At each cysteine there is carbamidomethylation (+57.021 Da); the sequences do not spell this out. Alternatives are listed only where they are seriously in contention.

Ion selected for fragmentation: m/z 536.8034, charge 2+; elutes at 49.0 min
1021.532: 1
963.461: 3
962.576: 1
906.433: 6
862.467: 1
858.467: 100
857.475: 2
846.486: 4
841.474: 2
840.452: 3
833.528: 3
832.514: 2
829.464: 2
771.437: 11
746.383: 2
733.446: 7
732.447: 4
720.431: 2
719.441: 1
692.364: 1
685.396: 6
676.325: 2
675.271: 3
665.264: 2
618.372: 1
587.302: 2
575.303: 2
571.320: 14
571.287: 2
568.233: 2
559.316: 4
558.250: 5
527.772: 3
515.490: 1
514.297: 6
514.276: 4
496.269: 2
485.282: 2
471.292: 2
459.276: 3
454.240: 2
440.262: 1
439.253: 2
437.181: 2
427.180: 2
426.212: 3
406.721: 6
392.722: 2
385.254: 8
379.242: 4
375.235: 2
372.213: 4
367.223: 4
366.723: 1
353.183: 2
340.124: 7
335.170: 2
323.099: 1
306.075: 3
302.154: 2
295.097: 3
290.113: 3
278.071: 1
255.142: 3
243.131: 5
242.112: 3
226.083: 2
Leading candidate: TISSLGELPR
How sure: very high, 99%
Chemical formula: C46H81N13O16; Backbone bonds with an ion: 5 of 9; From protein: Multidrug efflux pump subunit AcrB (SAMN05444388_10739, A0A1M5QIH7); Protein's organism: Flavobacterium johnsoniae
Matched peaks: 255.142 -> y(2)-NH3; 385.254 -> y(3); 514.297 -> y(4); 571.320 -> y(5); 771.437 -> y(7); 840.452 -> y(8)-H2O; 858.467 -> y(8)

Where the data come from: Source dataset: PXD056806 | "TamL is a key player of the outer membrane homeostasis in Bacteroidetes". The sample was obtained from Flavobacterium johnsoniae. Experimental condition: medium: CYE medium. Enzymatic digestion was performed using trypsin. Spectra from timsTOF Pro.